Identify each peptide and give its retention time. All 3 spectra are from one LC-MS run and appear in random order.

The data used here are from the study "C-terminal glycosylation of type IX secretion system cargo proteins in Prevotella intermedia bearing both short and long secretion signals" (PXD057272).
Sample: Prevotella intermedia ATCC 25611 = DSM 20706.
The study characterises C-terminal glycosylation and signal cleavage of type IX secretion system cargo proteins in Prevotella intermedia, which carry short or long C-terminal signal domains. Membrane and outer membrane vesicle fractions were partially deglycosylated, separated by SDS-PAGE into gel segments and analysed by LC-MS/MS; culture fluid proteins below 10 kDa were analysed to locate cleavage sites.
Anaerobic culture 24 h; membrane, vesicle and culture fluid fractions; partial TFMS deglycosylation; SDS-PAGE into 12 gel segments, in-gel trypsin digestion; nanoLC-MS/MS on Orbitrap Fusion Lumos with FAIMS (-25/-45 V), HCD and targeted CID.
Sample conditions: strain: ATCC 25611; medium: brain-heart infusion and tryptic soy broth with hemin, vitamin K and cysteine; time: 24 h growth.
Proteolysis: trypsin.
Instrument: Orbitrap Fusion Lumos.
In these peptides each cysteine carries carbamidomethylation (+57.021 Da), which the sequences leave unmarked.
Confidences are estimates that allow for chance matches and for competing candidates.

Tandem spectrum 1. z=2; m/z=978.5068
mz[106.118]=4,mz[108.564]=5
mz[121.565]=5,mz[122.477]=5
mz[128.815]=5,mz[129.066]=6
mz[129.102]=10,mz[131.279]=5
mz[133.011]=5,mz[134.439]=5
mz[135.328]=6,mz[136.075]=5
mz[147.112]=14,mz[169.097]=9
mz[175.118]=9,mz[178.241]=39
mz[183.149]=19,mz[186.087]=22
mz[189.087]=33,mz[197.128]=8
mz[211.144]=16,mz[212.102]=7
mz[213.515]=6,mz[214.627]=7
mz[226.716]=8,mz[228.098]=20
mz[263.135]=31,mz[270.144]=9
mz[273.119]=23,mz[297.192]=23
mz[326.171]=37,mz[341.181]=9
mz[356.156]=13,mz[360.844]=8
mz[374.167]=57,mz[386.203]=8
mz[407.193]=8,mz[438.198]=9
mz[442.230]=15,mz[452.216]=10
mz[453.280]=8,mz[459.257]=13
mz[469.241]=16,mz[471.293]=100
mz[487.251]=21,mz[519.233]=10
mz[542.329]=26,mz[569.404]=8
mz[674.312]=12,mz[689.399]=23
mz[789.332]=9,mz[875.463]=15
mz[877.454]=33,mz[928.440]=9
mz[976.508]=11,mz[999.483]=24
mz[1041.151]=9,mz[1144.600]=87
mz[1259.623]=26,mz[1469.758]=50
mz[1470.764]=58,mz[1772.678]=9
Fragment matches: 147.112 is y1 | 471.293 is y5 | 542.329 is y6 | 689.399 is y7 | 875.463 is y9 | 976.508 is y10 | 1144.600 is y12 | 1259.623 is y13 | 1469.758 is y15 | 189.087 is b2 | 374.167 is b4 | 487.251 is b5 | 129.102 is y1-H2O | 228.098 is b3-H2O | 356.156 is b4-H2O | 469.241 is b5-H2O | 459.257 is a5 | 169.097 is int. PA | 183.149 is int. LP-CO | 186.087 is int. GQ | 211.144 is int. LP | 212.102 is int. PGG | 270.144 is int. PAT | 273.119 is int. SGQ | 326.171 is int. PID | 386.203 is int. SGQL | 1470.764 is y15 13C
Interpretation: TSGQLPIDPATGEFAPGGIK
How sure: 0.99
Not ruled out: -
tR = 44.4 min

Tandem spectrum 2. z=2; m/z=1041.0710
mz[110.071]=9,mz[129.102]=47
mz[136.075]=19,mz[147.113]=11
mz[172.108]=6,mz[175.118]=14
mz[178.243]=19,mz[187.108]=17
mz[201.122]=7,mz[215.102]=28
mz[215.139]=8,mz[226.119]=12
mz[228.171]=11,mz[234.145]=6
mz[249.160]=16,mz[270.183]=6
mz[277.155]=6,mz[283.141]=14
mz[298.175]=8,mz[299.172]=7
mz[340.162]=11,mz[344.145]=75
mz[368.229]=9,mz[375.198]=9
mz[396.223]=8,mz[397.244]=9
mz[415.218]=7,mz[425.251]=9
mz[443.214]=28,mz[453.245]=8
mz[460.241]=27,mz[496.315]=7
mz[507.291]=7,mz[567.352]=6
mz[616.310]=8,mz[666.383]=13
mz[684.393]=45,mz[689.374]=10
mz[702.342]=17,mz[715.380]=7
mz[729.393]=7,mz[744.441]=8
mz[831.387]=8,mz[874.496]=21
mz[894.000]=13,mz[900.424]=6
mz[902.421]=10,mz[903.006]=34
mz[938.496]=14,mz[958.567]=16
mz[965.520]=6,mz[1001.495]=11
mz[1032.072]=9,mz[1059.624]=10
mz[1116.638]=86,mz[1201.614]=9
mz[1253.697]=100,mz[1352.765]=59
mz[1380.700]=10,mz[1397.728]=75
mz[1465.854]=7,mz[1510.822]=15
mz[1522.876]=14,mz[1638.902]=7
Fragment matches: 175.118 is y1 | 744.441 is y7 | 958.567 is y9 | 1059.624 is y10 | 1116.638 is y11 | 1253.697 is y12 | 1352.765 is y13 | 1465.854 is y14 | 1522.876 is y15 | 874.496 is y17^2 | 903.006 is y18^2 | 277.155 is b2 | 616.310 is b6 | 729.393 is b7 | 965.520 is b9 | 894.000 is y18-H2O^2 | 249.160 is a2 | 1032.072 is precursor-H2O^2 | 201.122 is int. TV | 215.139 is int. TI | 226.119 is int. PQ | 270.183 is int. GIV | 283.141 is int. GPQ | 299.172 is int. QGI | 340.162 is int. GPQG | 396.223 is int. IGPQ | 110.071 is Imm-H | 136.075 is Imm-Y
Interpretation: YIGPQGIVHGTTITVLNAAR
How sure: 0.90
Not ruled out: -
tR = 41.7 min

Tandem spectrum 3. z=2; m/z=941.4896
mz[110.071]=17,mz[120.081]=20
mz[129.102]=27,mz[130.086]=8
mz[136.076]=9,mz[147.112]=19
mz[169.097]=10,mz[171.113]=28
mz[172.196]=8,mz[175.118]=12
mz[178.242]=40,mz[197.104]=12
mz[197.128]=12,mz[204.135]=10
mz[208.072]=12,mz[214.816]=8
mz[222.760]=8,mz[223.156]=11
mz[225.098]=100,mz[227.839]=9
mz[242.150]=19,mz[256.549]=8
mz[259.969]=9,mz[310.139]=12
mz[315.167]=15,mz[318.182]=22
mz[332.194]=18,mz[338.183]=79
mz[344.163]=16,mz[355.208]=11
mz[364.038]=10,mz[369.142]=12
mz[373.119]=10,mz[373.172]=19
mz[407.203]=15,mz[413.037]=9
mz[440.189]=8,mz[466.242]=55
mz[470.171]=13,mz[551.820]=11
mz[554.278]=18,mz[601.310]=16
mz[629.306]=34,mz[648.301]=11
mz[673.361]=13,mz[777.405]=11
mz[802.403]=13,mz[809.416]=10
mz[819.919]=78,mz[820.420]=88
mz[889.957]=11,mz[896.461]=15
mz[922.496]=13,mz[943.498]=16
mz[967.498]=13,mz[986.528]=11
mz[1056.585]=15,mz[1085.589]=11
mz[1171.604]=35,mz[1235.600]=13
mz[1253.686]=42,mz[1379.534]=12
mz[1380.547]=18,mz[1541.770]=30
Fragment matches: 147.112 is y1 | 204.135 is y2 | 332.194 is y3 | 673.361 is y6 | 802.403 is y7 | 986.528 is y9 | 1085.589 is y10 | 1253.686 is y12 | 225.098 is b2 | 338.183 is b3 | 466.242 is b4 | 629.306 is b5 | 896.461 is b8 | 967.498 is b9 | 129.102 is y1-H2O | 130.086 is y1-NH3 | 315.167 is y3-NH3 | 197.104 is a2 | 601.310 is a5 | 242.150 is int. AVA | 110.071 is Imm-H | 136.076 is Imm-Y
Interpretation: SHLQYPAVAIENNIQGK
How sure: 0.99
Not ruled out: -
tR = 34.4 min